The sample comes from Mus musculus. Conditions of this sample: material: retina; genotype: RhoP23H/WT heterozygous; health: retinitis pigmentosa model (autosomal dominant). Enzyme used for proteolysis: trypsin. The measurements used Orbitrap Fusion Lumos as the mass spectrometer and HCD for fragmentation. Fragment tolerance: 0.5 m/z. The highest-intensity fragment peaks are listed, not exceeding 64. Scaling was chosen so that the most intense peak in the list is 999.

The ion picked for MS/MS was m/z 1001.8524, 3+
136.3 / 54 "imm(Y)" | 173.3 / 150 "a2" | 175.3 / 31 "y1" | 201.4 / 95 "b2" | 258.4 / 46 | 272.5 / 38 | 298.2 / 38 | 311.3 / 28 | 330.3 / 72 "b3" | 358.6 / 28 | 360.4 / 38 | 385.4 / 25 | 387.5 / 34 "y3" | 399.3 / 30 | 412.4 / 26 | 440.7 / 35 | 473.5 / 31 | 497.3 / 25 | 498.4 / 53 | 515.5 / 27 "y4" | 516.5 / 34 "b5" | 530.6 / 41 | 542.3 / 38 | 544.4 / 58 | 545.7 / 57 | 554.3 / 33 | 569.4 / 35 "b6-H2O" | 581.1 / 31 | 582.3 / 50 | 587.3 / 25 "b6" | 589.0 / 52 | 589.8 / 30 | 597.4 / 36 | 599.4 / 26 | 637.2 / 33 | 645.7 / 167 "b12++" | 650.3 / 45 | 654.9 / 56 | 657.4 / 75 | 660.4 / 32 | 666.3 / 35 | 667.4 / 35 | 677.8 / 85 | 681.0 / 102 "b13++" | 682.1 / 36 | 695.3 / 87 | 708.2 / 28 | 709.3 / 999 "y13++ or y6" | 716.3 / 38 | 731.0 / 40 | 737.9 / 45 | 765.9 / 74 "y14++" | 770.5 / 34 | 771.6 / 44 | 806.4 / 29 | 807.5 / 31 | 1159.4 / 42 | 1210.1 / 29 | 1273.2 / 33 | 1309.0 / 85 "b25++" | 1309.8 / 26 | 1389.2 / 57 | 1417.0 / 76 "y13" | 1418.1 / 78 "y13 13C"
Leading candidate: TVEEGAETPVYLALLPPDATEPHGQLVR at M+1 (confidence 40%); TVEEGAETPVYLALLPPDATEPHGQ(+0.98)LVR (confidence 30%); other (confidence 30%)
The 1 Da shift has two readings: isotope or deamidation.
Neutral mass: 3002.535 Da (M+1 peak)